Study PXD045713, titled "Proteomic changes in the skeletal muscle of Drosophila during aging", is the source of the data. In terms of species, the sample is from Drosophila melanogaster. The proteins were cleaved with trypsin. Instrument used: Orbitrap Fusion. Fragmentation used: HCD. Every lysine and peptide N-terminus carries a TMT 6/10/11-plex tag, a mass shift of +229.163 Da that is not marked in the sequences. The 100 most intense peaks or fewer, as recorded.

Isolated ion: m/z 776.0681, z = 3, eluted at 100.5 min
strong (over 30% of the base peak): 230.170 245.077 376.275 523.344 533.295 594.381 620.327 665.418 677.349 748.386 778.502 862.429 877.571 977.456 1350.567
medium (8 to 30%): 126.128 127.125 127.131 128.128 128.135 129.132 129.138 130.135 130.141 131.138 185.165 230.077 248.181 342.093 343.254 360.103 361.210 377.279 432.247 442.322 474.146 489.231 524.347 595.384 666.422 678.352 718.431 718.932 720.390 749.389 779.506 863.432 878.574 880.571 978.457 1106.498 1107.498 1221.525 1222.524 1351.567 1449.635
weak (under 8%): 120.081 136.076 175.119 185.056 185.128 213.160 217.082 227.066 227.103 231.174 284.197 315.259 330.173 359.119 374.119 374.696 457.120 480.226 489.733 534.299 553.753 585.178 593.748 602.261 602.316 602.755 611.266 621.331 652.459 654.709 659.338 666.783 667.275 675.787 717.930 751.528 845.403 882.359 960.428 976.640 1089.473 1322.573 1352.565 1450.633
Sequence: MATSGANDEDEVVIAAFK
ID confidence: probable, 90%
PTMs: only the fixed ones
Molecular formula: C95[13C]8H166N22[15N]2O34S
Theoretical neutral mass: 2325.1928 Da
Explained intensity: 87%
Bonds covered: 17 of 17
Order not fixed by the main ion series: none
Matched peaks: {"120.081": "Imm-F", "126.128": "reporter ion", "127.125": "reporter ion", "127.131": "reporter ion", "128.128": "reporter ion", "128.135": "reporter ion", "129.132": "reporter ion", "129.138": "reporter ion", "130.135": "reporter ion", "130.141": "reporter ion", "131.138": "reporter ion", "185.128": "IA internal", "185.165": "VI-CO internal", "213.160": "VI internal", "217.082": "DE-CO internal", "227.066": "DE-H2O internal", "230.077": "ND internal", "230.170": "intact tag", "231.174": "intact tag isotope", "245.077": "DE internal", "284.197": "VIA internal", "342.093": "DED-H2O internal", "359.119": "NDE internal", "360.103": "DED internal", "361.210": "b1", "374.119": "EDE internal", "376.275": "y1", "377.279": "y1 isotope", "432.247": "b2", "474.146": "NDED internal", "523.344": "y2", "524.347": "y2 isotope", "533.295": "b3", "534.299": "b3 isotope", "594.381": "y3", "595.384": "y3 isotope", "602.316": "b4-H2O", "620.327": "b4", "621.331": "b4 isotope", "659.338": "b5-H2O", "665.418": "y4", "666.422": "y4 isotope", "677.349": "b5", "678.352": "b5 isotope", "720.390": "a6", "748.386": "b6", "749.389": "b6 isotope", "778.502": "y5", "779.506": "y5 isotope", "845.403": "b7-NH3", "862.429": "b7", "863.432": "b7 isotope", "877.571": "y6", "878.574": "y6 isotope", "960.428": "b8-NH3", "976.640": "y7", "977.456": "b8", "978.457": "b8 isotope", "1089.473": "b9-NH3", "1106.498": "b9", "1107.498": "b9 isotope", "1221.525": "b10", "1222.524": "b10 isotope", "1322.573": "a11", "1350.567": "b11", "1351.567": "b11 isotope", "1352.565": "b11 2nd isotope", "1449.635": "b12", "1450.633": "b12 isotope"}